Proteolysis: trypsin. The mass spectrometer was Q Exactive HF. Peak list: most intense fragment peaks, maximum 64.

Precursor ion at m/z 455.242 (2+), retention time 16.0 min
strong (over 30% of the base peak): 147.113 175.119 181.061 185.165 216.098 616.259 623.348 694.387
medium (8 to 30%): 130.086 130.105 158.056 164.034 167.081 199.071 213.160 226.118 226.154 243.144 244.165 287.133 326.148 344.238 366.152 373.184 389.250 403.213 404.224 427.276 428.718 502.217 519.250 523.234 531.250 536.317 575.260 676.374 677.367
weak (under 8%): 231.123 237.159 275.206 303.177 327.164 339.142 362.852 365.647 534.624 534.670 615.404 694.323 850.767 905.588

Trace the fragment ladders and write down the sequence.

The precursor ion (m/z 455.242, charge 2+) has a neutral mass of 908.469 Da.

With water plus a proton (19.018) as the starting point, the y ladder from the C-terminus reads:
y1 147.113: +128.095 = K
y2 275.206: +128.093 = K
y3 389.250: +114.044 = N
y4 536.317: +147.067 = F
y5 623.348: +87.031 = S
y6 694.387: +71.039 = A
The gap from the last y ion to the whole peptide (MH+) is 215.09, which corresponds to a gap that may be N + T, or Q + S (this step gives no order)

The b series is read from the N-terminus and starts from a proton (1.007):
b2 216.098: +215.091 = a gap that may be N + T, or Q + S (this step gives no order)
b3 287.133: +71.035 = A

That gives [215.091]ASFNKK; these steps do not settle the rest.

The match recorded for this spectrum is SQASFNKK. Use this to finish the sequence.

Gap 215.091 -> SQ (215.091)
Peptide mass: 908.472 Da (calculated).

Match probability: 0.99
Marked peaks:
m/z 147.113: y1
m/z 275.206: y2
m/z 389.250: y3
m/z 536.317: y4
m/z 623.348: y5
m/z 694.387: y6
m/z 216.098: b2
m/z 287.133: b3
m/z 130.086: y1-NH3
m/z 303.177: y5-H2O++
m/z 676.374: y6-H2O
m/z 403.213: y7-NH3++
m/z 199.071: b2-NH3
m/z 373.184: b7-H2O++
m/z 243.144: internal NK